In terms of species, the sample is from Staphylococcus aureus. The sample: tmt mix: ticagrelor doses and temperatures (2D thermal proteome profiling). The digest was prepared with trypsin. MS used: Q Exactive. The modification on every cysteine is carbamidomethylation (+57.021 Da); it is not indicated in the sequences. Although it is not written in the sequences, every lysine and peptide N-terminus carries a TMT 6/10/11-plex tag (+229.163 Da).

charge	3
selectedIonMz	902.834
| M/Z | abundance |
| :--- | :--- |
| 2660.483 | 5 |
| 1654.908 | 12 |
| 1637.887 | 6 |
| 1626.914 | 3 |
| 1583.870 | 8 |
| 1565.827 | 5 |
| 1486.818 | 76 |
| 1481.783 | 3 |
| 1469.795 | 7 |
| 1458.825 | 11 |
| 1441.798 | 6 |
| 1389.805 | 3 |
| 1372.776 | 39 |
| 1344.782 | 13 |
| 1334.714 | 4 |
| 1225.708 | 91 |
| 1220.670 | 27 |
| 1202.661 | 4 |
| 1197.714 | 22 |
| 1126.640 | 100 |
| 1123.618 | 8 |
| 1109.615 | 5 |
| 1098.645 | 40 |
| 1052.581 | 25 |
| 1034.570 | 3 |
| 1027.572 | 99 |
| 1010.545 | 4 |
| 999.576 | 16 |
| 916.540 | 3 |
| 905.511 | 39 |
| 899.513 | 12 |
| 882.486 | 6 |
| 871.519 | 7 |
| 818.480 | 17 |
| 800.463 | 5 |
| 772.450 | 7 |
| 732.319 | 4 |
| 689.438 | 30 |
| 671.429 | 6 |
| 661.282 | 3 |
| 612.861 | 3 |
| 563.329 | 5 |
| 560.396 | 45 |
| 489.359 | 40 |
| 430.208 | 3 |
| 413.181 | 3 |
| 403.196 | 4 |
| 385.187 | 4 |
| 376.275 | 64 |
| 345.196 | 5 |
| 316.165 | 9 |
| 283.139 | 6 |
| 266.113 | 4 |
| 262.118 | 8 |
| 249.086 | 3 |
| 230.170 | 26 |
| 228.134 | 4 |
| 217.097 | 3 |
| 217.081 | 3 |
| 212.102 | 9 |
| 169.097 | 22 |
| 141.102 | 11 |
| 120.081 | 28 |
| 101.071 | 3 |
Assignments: Imm-Q 101.071, Imm-F 120.081, internal PA-CO 141.102, internal PA 169.097, internal NP 212.102, internal SE 217.081, internal VQ 228.134, whole tag 230.170, internal FN 262.118, internal NPA 283.139, internal PAF 316.165, b1 345.196, y1 376.275, internal PAFS 403.196, internal FNPA 430.208, y2 489.359, y3 560.396, internal PAFSEE 661.282, y4-H2O 671.429, y4 689.438, y5-H2O 800.463, y5 818.480, a6 871.519, b6-NH3 882.486, b6 899.513, y6 905.511, a7 999.576, b7-NH3 1010.545, b7 1027.572, y7-H2O 1034.570, y7 1052.581, a8 1098.645, b8-NH3 1109.615, y8 1123.618, b8 1126.640, a9 1197.714, y9-H2O 1202.661, y9 1220.670, b9 1225.708, y10 1334.714, a10 1344.782, b10 1372.776, a11 1458.825, b11-NH3 1469.795, y11 1481.783, b11 1486.818, b12 1583.870, a13 1626.914, b13-NH3 1637.887, b13 1654.908
Candidate sequences: {"DREGIVQVVFNPAFSEEALK": "99%"}
Mods: only the fixed ones | Elemental formula: C117[13C]8H198N28[15N]2O36 | Monoisotopic mass: 2705.4794 Da | Matched intensity: 95% | Bond coverage: 15 of 19 | Organism: Staphylococcus aureus | Order not shown by the fragments: R2-V6